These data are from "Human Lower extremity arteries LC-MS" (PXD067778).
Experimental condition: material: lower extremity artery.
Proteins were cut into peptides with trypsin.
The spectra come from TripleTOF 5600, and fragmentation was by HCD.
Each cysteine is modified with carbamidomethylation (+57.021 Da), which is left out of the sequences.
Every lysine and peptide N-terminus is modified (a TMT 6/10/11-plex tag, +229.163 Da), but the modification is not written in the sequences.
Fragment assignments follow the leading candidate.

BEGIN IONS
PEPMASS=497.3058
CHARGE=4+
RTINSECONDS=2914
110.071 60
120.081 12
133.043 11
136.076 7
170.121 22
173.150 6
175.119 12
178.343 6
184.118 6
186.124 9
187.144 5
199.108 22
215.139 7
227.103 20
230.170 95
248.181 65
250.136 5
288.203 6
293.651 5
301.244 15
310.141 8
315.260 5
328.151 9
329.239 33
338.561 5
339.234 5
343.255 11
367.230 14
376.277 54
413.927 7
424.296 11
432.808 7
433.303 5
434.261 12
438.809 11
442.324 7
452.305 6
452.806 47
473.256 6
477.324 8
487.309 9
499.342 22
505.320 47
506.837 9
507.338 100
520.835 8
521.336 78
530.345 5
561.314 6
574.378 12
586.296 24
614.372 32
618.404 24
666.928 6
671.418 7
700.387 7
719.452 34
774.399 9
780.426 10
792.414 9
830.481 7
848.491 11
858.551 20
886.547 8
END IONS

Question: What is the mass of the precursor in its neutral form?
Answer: From (m/z − 1.00728) × 4 we get 1985.194 Da.

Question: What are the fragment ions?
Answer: {"376.28": "y1", "505.32": "y2", "618.40": "y3", "719.45": "y4", "848.49": "y5", "343.26": "b1", "424.30": "b3++", "452.81": "b4++", "521.34": "b5++", "487.31": "y2-H2O", "830.48": "y5-H2O", "561.31": "y8-H2O++", "315.26": "a1", "310.14": "int(PET-H2O)", "328.15": "int(PET)", "110.07": "immonium H", "120.08": "immonium F", "230.17": "cleaved tag"}

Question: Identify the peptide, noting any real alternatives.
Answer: LFKGHPETLEK
Match confidence: 0.99

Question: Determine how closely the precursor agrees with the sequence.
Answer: From the calculated m/z, 497.3052, an error of +1.1 ppm follows.

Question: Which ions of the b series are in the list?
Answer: b1, b3, b4 and b5.

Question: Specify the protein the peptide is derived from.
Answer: Myoglobin (MB, P02144), residues 33 to 43.

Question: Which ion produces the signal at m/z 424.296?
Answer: The ion b3++ accounts for m/z 424.296: the first 3 residues (LFK), charge 2+.